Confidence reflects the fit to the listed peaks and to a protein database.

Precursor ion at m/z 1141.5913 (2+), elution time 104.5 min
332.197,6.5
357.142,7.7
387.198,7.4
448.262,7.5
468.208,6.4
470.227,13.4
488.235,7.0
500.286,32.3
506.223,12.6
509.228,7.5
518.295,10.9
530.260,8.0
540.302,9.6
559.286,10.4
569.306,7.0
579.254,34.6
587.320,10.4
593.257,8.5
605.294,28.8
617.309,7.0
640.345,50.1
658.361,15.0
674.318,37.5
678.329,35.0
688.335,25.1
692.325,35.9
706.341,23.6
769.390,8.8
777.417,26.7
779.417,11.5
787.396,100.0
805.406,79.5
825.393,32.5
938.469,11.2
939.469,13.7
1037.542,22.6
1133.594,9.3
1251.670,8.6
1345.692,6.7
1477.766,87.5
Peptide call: FAVSAESLPETLVIFVADMSR 0.99
Error: +0.7 ppm | Share of listed intensity explained: 66% | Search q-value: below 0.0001 | Measured neutral mass: 2281.168 Da | Stretches of unproven order: F1-S4, A5-E6, P9-E10, T11-L12, A17-R21
Fragment annotation: b8-H2O (787.396); y13 (1477.766); b8 (805.406); b7-H2O (674.318); b7 (692.325); y6 (678.329); y5 (579.254); y7 (825.393); b6 (605.294); a8 (777.417); y9 (1037.542); y17++ (939.469); y8 (938.469); internal-PETLV (540.302); y10-NH3 (1133.594); y11 (1251.670); b4-H2O (387.198)

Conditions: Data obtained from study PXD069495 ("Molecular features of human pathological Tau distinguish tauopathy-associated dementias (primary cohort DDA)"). Material from Homo sapiens was analysed. Experimental condition: material: cerebral cortex; clinical group: chronic traumatic encephalopathy; extract: sarkosyl-insoluble fraction. The proteins were cleaved with trypsin. MS used: timsTOF Pro.